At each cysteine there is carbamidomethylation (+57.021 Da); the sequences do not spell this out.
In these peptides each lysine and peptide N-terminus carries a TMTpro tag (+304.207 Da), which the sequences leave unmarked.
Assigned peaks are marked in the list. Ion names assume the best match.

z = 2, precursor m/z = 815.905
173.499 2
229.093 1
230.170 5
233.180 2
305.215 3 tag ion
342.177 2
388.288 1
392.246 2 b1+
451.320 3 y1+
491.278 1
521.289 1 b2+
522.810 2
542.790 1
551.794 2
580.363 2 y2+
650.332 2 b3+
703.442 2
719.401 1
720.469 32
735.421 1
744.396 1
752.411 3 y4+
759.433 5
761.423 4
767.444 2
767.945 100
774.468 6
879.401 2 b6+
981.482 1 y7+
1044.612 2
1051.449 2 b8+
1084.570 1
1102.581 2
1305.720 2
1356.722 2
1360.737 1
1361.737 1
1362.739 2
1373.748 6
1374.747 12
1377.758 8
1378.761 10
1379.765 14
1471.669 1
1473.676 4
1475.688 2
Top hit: SEEGGDGDEK, 0.90
Chemical formula: C54[13C]14H109N13[15N]4O28
Share of listed intensity explained: 8%
Bonds covered: 6 of 9
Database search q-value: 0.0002
Protein match: Plasma membrane calcium-transporting ATPase 1 (Atp2b1, P11505)
Organism: Rattus norvegicus
Order not shown by the fragments: G4-D6, G7-D8

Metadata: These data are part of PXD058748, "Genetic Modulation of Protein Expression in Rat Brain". The sample under study is from Rattus norvegicus. The sample: material: whole brain. Digestion protease: trypsin. MS/MS on Orbitrap Fusion, fragmentation by HCD.